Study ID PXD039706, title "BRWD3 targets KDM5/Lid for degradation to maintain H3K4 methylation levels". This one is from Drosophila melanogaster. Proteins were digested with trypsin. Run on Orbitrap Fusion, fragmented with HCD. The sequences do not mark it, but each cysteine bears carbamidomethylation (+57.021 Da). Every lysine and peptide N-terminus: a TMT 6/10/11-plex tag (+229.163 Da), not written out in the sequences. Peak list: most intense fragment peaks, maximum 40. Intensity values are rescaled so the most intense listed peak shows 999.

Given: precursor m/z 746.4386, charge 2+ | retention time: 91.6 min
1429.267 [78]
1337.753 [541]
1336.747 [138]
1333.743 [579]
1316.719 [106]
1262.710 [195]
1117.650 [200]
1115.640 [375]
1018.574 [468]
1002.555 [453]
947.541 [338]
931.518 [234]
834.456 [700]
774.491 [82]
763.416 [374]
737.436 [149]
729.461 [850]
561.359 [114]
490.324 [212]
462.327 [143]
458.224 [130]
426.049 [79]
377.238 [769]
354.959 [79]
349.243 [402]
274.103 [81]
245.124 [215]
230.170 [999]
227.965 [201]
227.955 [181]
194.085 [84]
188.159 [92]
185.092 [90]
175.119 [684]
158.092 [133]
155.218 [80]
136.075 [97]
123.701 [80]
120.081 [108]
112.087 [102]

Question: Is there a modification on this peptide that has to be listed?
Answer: The answer is no.

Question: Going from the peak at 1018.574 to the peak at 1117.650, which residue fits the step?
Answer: The difference is 99.076, which corresponds to valine (V), residue mass 99.068.

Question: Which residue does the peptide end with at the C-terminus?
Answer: R, arginine.

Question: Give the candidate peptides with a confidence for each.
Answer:
1. FIASDALAVLSR: 99%

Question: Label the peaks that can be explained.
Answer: imm. R-17 (112.087), imm. F (120.081), y1-17 (158.092), y1 (175.119), tag ion (230.170), y2-17 (245.124), internal ASD (274.103), a1 (349.243), b1 (377.238), a2 (462.327), b2 (490.324), b3 (561.359), y7 (729.461), p-18(2+) (737.436), b5 (763.416), b6 (834.456), y9 (931.518), b7 (947.541), y10 (1002.555), b8 (1018.574), y11 (1115.640), b9 (1117.650)

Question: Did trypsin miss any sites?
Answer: No.

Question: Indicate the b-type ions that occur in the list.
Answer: b1, b2, b3, b5, b6, b7, b8 and b9.